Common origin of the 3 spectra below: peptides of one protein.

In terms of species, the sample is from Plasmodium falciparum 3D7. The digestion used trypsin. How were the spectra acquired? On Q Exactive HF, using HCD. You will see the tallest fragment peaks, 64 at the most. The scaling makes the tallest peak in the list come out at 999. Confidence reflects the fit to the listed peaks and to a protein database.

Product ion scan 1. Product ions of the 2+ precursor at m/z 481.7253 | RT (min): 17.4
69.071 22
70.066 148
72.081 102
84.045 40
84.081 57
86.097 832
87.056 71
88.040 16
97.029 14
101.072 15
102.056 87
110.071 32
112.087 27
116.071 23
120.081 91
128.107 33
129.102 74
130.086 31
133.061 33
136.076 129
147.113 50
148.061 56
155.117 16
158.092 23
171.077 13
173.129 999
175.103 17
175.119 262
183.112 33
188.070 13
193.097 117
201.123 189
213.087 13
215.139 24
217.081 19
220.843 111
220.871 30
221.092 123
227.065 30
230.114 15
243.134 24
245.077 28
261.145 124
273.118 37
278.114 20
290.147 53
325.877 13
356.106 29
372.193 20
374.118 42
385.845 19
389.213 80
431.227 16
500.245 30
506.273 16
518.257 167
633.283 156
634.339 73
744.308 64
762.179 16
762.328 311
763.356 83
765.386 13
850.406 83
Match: SLEDEVDR
Match probability: 0.99
Not ruled out: -
Peak annotations: 72.081 V immonium | 84.045 E-H2O immonium | 86.097 L/I immonium | 88.040 D immonium | 102.056 E immonium | 112.087 R-NH3 immonium | 158.092 y1-NH3+ | 173.129 a2+ | 175.119 y1+ | 183.112 b2-H2O+ | 201.123 b2+ | 215.139 internal LE-CO | 217.081 internal ED-CO | 227.065 internal ED-H2O | 243.134 internal LE | 245.077 internal ED | 273.118 y2-NH3+ | 290.147 y2+ | 356.106 internal EDE-H2O | 372.193 y3-NH3+ | 374.118 internal EDE | 389.213 y3+ | 500.245 y4-H2O+ | 518.257 y4+ | 633.283 y5+ | 762.328 y6+

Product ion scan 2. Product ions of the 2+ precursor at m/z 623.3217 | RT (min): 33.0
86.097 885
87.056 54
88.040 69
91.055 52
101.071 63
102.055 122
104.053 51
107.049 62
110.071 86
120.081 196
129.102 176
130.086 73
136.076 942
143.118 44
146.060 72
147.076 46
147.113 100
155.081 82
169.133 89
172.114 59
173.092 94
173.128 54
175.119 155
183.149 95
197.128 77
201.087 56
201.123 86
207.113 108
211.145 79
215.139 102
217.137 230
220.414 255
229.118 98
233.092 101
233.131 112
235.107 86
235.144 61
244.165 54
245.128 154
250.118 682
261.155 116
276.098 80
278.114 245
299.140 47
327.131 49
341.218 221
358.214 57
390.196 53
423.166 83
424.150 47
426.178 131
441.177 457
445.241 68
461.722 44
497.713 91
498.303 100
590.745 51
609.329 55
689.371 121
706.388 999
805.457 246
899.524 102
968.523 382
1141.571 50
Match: NYYVPFLSSR
Match probability: 0.90
Not ruled out: -
Peak annotations: 86.097 L/I immonium | 87.056 a1+ | 120.081 F immonium | 136.076 Y immonium | 169.133 internal VP-CO | 173.128 internal LS-CO | 175.119 y1+ | 197.128 internal VP | 201.123 internal LS | 245.128 y2-NH3+ | 250.118 a2+ | 278.114 b2+ | 358.214 internal PFL | 423.166 b3-H2O+ | 424.150 b3-NH3+ | 441.177 b3+ | 445.241 y4-NH3+ | 609.329 y5+ | 706.388 y6+ | 805.457 y7+ | 968.523 y8+

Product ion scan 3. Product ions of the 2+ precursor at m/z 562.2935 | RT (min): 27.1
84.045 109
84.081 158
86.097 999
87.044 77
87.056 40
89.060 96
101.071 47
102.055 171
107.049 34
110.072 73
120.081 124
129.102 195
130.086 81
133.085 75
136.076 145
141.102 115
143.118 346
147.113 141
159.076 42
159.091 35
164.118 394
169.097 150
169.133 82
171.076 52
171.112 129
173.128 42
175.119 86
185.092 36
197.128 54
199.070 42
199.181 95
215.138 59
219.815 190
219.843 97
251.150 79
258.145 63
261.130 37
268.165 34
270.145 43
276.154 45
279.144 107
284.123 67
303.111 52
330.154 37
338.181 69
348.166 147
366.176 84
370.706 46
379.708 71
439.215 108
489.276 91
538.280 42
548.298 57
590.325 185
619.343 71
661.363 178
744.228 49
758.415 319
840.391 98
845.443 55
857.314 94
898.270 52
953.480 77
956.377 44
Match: GILGNMVYEK
Match probability: 0.99
Not ruled out: -
Peak annotations: 84.045 E-H2O immonium | 84.081 K-NH3 immonium | 86.097 L/I immonium | 87.056 N immonium | 102.055 E immonium | 129.102 y1-H2O+ | 130.086 y1-NH3+ | 136.076 Y immonium | 143.118 a2+ | 147.113 y1+ | 171.112 b2+ | 258.145 y2-H2O+ | 276.154 y2+ | 303.111 internal GNM | 439.215 y3+ | 538.280 y4+ | 840.391 y7+ | 953.480 y8+

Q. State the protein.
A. Niemann-Pick type C1-related protein (NCR1, Q8I266).

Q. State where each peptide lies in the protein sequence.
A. GILGNMVYEK (401-410), SLEDEVDR (481-488), NYYVPFLSSR (1066-1075).

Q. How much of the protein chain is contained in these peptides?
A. The protein has 1470 residues and they cover 28 of them (2%).